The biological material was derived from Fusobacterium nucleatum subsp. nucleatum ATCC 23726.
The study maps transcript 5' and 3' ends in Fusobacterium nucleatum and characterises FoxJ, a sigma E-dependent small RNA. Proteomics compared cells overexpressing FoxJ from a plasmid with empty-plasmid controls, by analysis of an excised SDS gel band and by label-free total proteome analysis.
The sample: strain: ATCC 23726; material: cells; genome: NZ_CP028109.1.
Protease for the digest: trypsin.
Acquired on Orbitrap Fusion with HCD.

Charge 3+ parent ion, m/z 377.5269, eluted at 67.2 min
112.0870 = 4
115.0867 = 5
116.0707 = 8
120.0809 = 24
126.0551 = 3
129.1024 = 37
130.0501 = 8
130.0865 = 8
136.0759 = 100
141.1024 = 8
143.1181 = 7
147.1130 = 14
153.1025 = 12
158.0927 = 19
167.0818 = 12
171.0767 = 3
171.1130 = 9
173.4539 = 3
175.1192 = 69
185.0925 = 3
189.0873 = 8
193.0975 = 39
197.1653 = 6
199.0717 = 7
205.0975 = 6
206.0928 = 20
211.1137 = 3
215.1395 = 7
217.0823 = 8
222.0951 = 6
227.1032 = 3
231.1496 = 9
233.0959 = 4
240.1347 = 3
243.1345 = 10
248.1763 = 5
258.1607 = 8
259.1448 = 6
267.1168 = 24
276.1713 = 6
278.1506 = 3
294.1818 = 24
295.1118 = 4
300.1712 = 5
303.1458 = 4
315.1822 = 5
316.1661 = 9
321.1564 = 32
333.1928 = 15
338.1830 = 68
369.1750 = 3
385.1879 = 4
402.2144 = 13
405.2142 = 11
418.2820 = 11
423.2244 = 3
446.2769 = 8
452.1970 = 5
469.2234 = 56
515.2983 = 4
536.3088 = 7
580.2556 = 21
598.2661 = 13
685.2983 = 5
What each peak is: 175.1192 is y1, 338.1830 is y2, 469.2234 is y3, 598.2661 is y4, 685.2983 is y5, 276.1713 is b2, 333.1928 is b3, 446.2769 is b4, 158.0927 is y1-NH3, 321.1564 is y2-NH3, 452.1970 is y3-NH3, 580.2556 is y4-H2O, 258.1607 is b2-H2O, 259.1448 is b2-NH3, 315.1822 is b3-H2O, 316.1661 is b3-NH3, 515.2983 is b5-H2O, 248.1763 is a2, 418.2820 is a4, 143.1181 is internal GL-CO, 171.1130 is internal GL, 189.0873 is internal SE-CO, 199.0717 is internal SE-H2O, 205.0975 is internal FG, 217.0823 is internal SE, 267.1168 is internal MY-CO, 295.1118 is internal MY, 405.2142 is internal FGLS, 112.0870 is R-NH3 immonium, 120.0809 is F immonium, 136.0759 is Y immonium
Sequences that fit:
- KFGLSEMYR	very high
Mods: none
Formula: C51H79N13O14S
Calculated monoisotopic mass: 1129.5590 Da
Error: -0.1 ppm
Cleavages seen: 7 of 8
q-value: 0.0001
Protein: Oligopeptidase F (pepF, D5REC7)
Location: 134-142
Protein's organism: Fusobacterium nucleatum